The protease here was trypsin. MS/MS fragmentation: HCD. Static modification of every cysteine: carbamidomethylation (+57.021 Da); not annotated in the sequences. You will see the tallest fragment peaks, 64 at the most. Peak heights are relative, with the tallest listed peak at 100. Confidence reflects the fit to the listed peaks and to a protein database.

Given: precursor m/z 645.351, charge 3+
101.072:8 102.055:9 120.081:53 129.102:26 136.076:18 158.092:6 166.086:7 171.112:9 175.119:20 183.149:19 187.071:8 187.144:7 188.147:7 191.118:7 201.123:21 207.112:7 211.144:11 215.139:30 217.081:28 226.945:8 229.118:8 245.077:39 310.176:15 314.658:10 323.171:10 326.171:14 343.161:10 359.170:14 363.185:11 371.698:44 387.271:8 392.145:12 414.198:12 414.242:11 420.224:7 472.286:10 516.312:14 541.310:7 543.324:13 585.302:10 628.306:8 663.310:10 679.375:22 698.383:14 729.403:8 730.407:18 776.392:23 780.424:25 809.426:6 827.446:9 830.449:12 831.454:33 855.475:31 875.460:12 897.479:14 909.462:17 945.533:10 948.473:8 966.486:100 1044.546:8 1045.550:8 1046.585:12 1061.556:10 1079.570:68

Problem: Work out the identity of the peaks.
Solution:
175.119,y1
387.271,y3
516.312,y4
679.375,y5
780.424,y6
909.462,y7
966.486,y8
1079.570,y9
323.171,b6^2
371.698,b7^2
855.475,b8
158.092,y1-17
948.473,y8-18
1061.556,y9-18
628.306,b6-17
314.658,b6-17^2
363.185,b7-17^2
171.112,int. LG
183.149,int. PL-28
187.071,int. GE
211.144,int. PL
359.170,int. PFN
102.055,immonium E
120.081,immonium F
136.076,immonium Y

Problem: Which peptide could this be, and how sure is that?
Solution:
1. TGKPFNPLLGETYELVR [99%]
Apparently also in the isolation window: ELTITWAPLSR (2+, m/z 643.86): y4 472.286, y5 543.324, y6 729.403, y7 830.449